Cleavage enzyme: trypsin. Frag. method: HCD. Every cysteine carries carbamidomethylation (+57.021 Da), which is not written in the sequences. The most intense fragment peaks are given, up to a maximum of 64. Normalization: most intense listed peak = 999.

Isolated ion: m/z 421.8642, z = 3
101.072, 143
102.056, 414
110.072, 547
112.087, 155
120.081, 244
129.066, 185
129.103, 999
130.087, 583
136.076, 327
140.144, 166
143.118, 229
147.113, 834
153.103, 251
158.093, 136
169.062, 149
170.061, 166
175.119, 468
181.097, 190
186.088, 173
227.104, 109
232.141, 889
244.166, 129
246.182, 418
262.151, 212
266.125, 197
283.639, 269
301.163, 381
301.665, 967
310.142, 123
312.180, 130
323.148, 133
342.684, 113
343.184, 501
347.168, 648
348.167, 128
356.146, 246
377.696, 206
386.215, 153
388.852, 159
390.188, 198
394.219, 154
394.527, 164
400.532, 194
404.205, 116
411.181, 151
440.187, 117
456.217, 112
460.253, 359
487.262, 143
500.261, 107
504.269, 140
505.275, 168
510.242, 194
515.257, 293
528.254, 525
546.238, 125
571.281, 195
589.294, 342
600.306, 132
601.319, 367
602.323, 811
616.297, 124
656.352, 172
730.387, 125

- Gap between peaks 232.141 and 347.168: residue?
  The peaks are 115.027 apart, matching aspartate (D) with residue mass 115.027.

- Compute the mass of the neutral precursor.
  Neutral mass: 1262.571 Da; formula: (m/z − 1.00728) × 3.

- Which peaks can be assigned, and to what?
  a1 at 102.056, immonium R-NH3 at 112.087, y1-NH3 at 158.093, y1 at 175.119, y2 at 232.141, y3 at 347.168, prec-CH4SO(3+) at 400.532, y4 at 460.253, a5 at 500.261, b5-H2O at 510.242, b5 at 528.254, y5-H2O at 571.281, y5 at 589.294

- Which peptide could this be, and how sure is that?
  #1 ERANGM[+15.9949]ELDGR - 99%